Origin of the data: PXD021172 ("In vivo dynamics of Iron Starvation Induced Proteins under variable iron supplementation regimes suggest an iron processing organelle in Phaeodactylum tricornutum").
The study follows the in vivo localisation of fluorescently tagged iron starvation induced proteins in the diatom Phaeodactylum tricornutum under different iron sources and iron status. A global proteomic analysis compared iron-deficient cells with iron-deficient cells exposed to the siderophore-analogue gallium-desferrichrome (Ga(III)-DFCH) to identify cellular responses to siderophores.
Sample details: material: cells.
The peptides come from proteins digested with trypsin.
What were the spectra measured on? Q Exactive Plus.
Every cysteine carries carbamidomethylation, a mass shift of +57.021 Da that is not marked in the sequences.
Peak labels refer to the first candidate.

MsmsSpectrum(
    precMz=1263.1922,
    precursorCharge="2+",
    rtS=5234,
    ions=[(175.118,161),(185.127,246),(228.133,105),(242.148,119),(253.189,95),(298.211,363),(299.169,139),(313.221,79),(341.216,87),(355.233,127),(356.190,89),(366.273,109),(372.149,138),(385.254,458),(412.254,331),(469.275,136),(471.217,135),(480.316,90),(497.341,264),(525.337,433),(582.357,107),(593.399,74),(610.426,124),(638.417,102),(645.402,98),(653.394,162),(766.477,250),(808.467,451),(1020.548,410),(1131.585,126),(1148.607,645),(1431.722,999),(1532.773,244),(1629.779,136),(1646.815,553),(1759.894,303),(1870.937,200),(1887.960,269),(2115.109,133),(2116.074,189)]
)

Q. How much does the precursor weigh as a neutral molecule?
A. A neutral mass of 2524.370 Da follows from (m/z − 1.00728) × 2.

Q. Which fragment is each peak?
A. 1431.722: y12+; 1148.607: y9+; 1646.815: y14+; 385.254: y3+; 808.467: y6+; 525.337: b6+; 1020.548: y8+; 298.211: b3+; 412.254: int(GIQI); 1759.894: y15+; 1887.960: y16+; 497.341: a6+; 766.477: b8+; 185.127: b2+; 1532.773: y13+; 1870.937: y16-NH3+; 175.118: y1+; 299.169: int(GIQ); 1629.779: y14-NH3+; 469.275: int(IQIN); 355.233: int(IQI); 1131.585: y9-NH3+; 610.426: a7+; 242.148: int(IQ); 228.133: int(IN); 638.417: b7+; 645.402: y5+; 356.190: int(QIN); 341.216: int(LLGG)

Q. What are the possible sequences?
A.
  IALLGGIQINTPADQPDYFLPLR (confidence 99%)

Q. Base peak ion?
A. Identity of m/z 1431.722: y12+ - the last 12 residues (PADQPDYFLPLR), charge 1+.

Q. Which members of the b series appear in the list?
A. b2, b3, b6, b7 and b8.

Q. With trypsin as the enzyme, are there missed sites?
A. Zero.